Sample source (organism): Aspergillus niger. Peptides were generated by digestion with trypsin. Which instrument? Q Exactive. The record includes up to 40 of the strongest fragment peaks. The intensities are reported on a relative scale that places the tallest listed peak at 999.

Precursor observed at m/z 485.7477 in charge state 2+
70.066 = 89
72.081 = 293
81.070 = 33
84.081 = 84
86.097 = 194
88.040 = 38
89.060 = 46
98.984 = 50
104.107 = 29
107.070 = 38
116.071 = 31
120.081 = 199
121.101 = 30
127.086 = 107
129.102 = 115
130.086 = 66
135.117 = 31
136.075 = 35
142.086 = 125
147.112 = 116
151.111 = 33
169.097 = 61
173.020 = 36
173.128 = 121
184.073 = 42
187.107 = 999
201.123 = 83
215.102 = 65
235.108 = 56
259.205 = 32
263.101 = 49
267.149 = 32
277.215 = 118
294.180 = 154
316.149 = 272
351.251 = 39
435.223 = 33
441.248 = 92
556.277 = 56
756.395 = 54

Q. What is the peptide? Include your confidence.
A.
- DVSLDFFK, 99%

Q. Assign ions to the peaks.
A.
72.08,Imm-V
84.08,Imm-K-NH3
86.10,Imm-L/I
88.04,a1+
120.08,Imm-F
129.10,y1-H2O+
130.09,y1-NH3+
147.11,y1+
173.13,internal SL-CO
187.11,a2+
201.12,internal SL
215.10,b2+
235.11,internal DF-CO
263.10,internal DF
294.18,y2+
316.15,internal SLD
441.25,y3+
556.28,y4+
756.40,y6+

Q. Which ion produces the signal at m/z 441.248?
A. The identity of the m/z 441.248 peak is y3+: the last 3 residues (FFK), charge 1+.